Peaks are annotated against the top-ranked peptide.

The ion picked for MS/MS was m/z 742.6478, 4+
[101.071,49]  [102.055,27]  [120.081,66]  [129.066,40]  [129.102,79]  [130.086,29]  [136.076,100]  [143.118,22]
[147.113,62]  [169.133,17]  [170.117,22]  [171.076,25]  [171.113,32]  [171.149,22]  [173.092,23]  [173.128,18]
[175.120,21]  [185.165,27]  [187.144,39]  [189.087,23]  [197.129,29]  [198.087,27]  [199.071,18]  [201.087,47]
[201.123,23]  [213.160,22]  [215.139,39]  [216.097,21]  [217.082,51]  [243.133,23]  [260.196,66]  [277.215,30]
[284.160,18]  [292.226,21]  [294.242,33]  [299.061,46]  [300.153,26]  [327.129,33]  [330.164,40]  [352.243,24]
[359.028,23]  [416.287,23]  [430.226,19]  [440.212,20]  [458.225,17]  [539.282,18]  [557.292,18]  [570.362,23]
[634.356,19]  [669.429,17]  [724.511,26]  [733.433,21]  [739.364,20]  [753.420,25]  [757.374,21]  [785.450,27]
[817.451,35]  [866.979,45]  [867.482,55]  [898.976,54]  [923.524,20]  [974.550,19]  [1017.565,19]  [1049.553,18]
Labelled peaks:
m/z 136.076: imm(Y)
m/z 129.102: y1-H2O
m/z 260.196: y2
m/z 120.081: imm(F)
m/z 147.113: y1
m/z 867.482: y15-CH4SO++ isotope
m/z 898.976: y15++
m/z 217.082: internal SE
m/z 101.071: a2
m/z 201.087: internal AE
m/z 866.979: y15-CH4SO++
m/z 330.164: internal SEL
m/z 129.066: b2
m/z 215.139: internal TL
m/z 187.144: internal TL-CO
m/z 817.451: y14++
m/z 327.129: b4-H2O
m/z 171.113: internal VA
m/z 130.086: y1-NH3
m/z 197.129: internal PV
m/z 198.087: b3-H2O
m/z 785.450: y14-CH4SO++
m/z 185.165: internal LV-CO
m/z 102.055: imm(E)
m/z 300.153: internal VAE
m/z 171.076: internal ST-H2O
m/z 753.420: y13++
m/z 173.092: internal AE-CO
m/z 570.362: y6-CH4SO
m/z 243.133: internal EL
m/z 189.087: internal ST
m/z 201.123: internal LS
m/z 416.287: y4
m/z 143.118: internal VA-CO
m/z 213.160: internal LV
m/z 757.374: b8
m/z 216.097: b3
m/z 733.433: y7
m/z 440.212: b5-H2O
m/z 739.364: b8-H2O
m/z 1017.565: y18-CH4SO++
m/z 430.226: a5
m/z 634.356: y6
m/z 557.292: b6
m/z 1049.553: y18++
m/z 173.128: internal LS-CO
m/z 199.071: internal SE-H2O
m/z 539.282: b6-H2O
m/z 669.429: y7-CH4SO
m/z 458.225: b5
m/z 169.133: internal PV-CO
Candidate peptides: {"GASELVAELSTLYQC[Carbamidomethyl]IRFPVVAM[Oxidation]GVLK": "very strong"}
Chemical formula: C133H219N33O39S2
Theoretical neutral mass: 2966.5609 Da
Share of listed intensity explained: 84%
Backbone bonds with an ion: 14 of 26
Source protein: Negative elongation factor C/D (NELFCD, Q8IXH7)
Position in protein: 403-429
Protein's organism: Homo sapiens
Neutral mass: 2966.562 Da
Residues the ladder does not order: G1-A2, E4-L5, A7-E8, S10-L12, C15-V20, A22-M23, G24-V25

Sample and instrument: Sample organism: Homo sapiens. Sample conditions: material: peripheral blood mononuclear cells; treatment: inflammatory stimulation plus dexamethasone; extract: nuclear proteins; method: Q Exactive LC-MS/MS. Protein digestion was performed with trypsin. Fragmentation by HCD.